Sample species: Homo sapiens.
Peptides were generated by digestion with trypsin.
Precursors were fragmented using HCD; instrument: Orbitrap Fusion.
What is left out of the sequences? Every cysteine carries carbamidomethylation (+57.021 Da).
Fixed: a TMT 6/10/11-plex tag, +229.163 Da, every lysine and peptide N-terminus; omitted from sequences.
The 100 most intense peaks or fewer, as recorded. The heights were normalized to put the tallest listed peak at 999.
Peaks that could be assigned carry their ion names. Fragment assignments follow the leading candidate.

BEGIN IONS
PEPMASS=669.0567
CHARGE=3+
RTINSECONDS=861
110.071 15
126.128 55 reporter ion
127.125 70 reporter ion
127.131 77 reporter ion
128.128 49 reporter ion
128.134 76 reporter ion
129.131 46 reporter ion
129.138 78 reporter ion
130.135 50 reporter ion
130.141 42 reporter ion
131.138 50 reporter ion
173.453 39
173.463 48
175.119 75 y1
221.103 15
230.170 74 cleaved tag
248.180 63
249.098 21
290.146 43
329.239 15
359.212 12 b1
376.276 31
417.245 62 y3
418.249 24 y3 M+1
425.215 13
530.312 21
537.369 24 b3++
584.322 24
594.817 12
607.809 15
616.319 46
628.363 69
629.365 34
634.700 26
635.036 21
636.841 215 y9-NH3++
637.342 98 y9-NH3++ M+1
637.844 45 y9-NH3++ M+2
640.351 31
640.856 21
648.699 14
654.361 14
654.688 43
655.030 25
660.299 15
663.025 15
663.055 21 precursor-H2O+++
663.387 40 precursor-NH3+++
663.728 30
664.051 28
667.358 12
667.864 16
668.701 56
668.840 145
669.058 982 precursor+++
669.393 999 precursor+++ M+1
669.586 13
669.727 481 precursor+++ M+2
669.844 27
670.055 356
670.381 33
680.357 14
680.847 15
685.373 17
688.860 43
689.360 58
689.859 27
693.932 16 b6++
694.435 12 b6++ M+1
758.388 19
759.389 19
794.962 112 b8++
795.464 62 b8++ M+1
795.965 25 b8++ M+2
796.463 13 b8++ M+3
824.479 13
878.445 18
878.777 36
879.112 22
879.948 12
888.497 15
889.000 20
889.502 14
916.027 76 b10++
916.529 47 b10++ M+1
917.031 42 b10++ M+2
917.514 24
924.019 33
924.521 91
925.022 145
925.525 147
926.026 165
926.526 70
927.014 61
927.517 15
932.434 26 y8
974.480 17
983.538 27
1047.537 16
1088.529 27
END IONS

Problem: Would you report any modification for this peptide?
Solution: Modifications to report: none.

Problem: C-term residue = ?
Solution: Arginine, symbol R.

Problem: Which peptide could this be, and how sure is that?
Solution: EKKPSESDLER
Conf.: high, 95%
Runners-up: none in contention